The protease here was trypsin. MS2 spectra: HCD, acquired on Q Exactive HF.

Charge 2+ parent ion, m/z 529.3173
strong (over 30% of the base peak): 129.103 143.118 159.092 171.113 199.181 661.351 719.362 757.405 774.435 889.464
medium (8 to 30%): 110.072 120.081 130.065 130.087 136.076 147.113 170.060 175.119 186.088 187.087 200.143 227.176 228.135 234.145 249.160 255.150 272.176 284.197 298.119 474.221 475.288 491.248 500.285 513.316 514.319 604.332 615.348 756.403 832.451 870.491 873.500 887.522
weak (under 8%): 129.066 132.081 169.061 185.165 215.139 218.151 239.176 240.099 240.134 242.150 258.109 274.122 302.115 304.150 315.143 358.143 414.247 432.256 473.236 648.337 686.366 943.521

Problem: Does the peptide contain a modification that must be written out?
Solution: No, none to report.

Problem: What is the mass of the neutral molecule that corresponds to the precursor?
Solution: 1056.620 Da = 2 × (m/z − 1.00728).

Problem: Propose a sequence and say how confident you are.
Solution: AVLLGIQESK
Estimated confidence: 99%
Could also be: none

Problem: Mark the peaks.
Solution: a2 at 143.118 | b2 at 171.113 | y6 at 661.351 | y7 at 774.435 | y7-NH3 at 757.405 | y1-H2O at 129.103 | b3 at 284.197 | y8 at 887.522 | y1 at 147.113 | y5 at 604.332 | y1-NH3 at 130.087 | y8-NH3 at 870.491 | y4-NH3 at 474.221 | y2 at 234.145 | y4 at 491.248 | y4-H2O at 473.236

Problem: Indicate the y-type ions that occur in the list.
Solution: y1, y2, y4, y5, y6, y7 and y8.

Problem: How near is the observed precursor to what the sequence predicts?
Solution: The calculated value is m/z 529.3162, and the resulting error is +2.0 ppm.

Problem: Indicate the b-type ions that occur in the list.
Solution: b2 and b3.

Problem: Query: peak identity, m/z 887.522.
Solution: The peak at m/z 887.522 is assigned to y8, which represents the last 8 residues (LLGIQESK), charge 1+.